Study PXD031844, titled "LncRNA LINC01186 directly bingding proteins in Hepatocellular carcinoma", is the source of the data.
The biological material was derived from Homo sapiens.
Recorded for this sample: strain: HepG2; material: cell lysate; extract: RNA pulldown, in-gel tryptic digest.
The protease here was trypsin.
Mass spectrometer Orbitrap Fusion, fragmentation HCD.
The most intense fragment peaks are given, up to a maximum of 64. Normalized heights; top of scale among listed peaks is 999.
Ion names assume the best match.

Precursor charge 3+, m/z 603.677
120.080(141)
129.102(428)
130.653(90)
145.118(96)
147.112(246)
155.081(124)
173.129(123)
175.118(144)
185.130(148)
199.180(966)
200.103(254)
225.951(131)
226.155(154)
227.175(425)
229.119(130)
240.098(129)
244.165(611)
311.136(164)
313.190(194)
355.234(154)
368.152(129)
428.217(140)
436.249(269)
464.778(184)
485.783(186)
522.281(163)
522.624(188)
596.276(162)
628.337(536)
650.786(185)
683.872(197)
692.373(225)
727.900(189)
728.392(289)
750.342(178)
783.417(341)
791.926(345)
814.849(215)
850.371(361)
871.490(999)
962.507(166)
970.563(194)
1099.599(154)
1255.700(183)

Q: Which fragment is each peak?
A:
- y1, 147.112
- y2, 244.165
- y8, 871.490
- y8^2+, 436.249
- y9, 970.563
- y9^2+, 485.783
- y10, 1099.599
- y12, 1255.700
- y13^2+, 692.373
- y14^2+, 727.900
- y15^2+, 791.926
- b2, 227.175
- b3, 355.234
- y1-H2O, 129.102
- y2-H2O, 226.155
- y13-NH3^2+, 683.872
- a2, 199.180
- QA internal, 200.103
- VE internal, 229.119
- PSKD internal, 428.217

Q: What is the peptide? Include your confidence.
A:
1) LLQAQGVEVPSKDSLPK - confident, 99%

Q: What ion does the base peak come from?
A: That's y8 at m/z 871.490, in other words the last 8 residues (PSKDSLPK), charge 1+.